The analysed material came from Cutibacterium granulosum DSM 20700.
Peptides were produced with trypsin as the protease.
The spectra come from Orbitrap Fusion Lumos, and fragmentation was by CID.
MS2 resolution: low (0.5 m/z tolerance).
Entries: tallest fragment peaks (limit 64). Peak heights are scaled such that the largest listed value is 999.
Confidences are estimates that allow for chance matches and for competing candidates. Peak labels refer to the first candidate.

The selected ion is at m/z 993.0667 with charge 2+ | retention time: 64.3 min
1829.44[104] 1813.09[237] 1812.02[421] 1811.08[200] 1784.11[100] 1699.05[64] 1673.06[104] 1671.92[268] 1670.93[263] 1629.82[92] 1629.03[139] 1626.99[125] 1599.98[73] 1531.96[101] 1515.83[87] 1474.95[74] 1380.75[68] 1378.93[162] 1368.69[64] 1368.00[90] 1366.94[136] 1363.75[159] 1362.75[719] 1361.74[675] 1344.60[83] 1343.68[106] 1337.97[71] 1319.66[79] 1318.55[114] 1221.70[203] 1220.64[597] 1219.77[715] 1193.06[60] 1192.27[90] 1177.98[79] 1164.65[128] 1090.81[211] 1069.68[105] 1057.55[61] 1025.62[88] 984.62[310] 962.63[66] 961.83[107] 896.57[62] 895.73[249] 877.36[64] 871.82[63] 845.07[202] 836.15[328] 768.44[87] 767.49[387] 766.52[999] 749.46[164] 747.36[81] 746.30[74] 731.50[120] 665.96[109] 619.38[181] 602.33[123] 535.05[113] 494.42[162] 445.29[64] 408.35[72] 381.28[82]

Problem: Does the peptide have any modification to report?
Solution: None.

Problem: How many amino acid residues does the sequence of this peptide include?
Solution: It contains 17 residues.

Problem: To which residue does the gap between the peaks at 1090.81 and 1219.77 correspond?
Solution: Gap of 128.96 observed, consistent with residue mass 129.04 for glutamate (E).

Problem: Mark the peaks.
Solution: 619.38 is y5+; 766.52 is y6+; 895.73 is y7+; 1378.93 is y11+; 746.30 is y12++; 494.42 is b5+; 961.83 is b9+; 1090.81 is b10+; 1219.77 is b11+; 1366.94 is b12+; 1626.99 is b14+; 1811.08 is b16+; 602.33 is y5-NH3+; 749.46 is y6-NH3+; 877.36 is y7-H2O+; 1361.74 is y11-NH3+; 1474.95 is y12-NH3+; 1670.93 is y14-NH3+; 1784.11 is y15-NH3+; 767.49 is y6+ 13C; 896.57 is y7+ 13C; 1220.64 is b11+ 13C; 1362.75 is y11-NH3+ 13C; 1368.00 is b12+ 13C; 1671.92 is y14-NH3+ 13C

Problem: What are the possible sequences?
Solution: ALIPVLPTREEFPYAIR [0.99]

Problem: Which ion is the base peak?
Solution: m/z 766.52 corresponds to y6+, i.e. the last 6 residues (FPYAIR), charge 1+.

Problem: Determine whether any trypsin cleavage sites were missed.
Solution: Uncut after R9; total 1.